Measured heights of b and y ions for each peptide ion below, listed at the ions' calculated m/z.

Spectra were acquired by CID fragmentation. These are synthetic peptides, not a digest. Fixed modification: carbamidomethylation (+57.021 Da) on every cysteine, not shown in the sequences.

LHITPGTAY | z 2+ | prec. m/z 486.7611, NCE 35
182.081 49 y1
251.150 3 b2
253.118 32 y2
354.166 3 y3
360.706 3 b7^2
364.234 23 b3
396.224 40 b8^2
411.187 2 y4
465.282 59 b4
508.240 61 y5
609.288 21 y6
619.356 3 b6
720.404 46 b7
722.372 1 y7
791.441 100 b8

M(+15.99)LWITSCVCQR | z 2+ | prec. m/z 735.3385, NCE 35
261.127 7 b2
303.178 4 y2
447.206 60 b3
463.208 28 y3
560.290 29 b4
562.277 12 y4
605.279 14 y9^2
661.338 18 b5
722.307 18 y5
748.370 3 b6
809.339 48 y6
908.400 5 b7
910.387 100 y7
1007.469 12 b8
1023.471 71 y8
1167.500 4 b9
1209.550 30 y9
1295.558 4 b10
1322.634 2 y10

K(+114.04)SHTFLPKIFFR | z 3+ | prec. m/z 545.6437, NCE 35
175.119 3 y1
234.122 1 b3^2
284.646 2 b4^2
322.187 6 y2
330.177 7 b2
355.721 3 y5^2
358.180 11 b5^2
404.247 100 y6^2
414.722 35 b6^2
460.789 11 y7^2
463.248 36 b7^2
467.236 3 b3
469.256 9 y3
527.296 83 b8^2
534.324 23 y8^2
568.284 5 b4
582.340 3 y4
583.838 2 b9^2
584.847 8 y9^2
653.377 17 y10^2
696.893 17 y11^2
710.435 20 y5
715.352 15 b5
730.906 3 b11^2
807.488 59 y6
828.436 54 b6
920.572 2 y7
925.489 2 b7

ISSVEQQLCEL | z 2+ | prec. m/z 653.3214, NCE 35
288.155 1 b3
387.224 6 b4
516.266 10 b5
534.259 12 y4
644.325 34 b6
772.384 48 b7
919.419 100 y7
1045.498 1 b9

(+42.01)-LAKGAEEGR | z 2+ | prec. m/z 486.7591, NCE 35
175.119 4 y1
227.139 2 b2
232.140 28 y2
242.150 1 b5^2
355.234 2 b3
361.183 11 y3
373.693 29 y7^2
399.703 2 b8^2
409.212 36 y8^2
412.255 3 b4
561.263 10 y5
612.335 3 b6
618.284 100 y6
741.378 4 b7
746.379 9 y7
798.399 3 b8
817.416 7 y8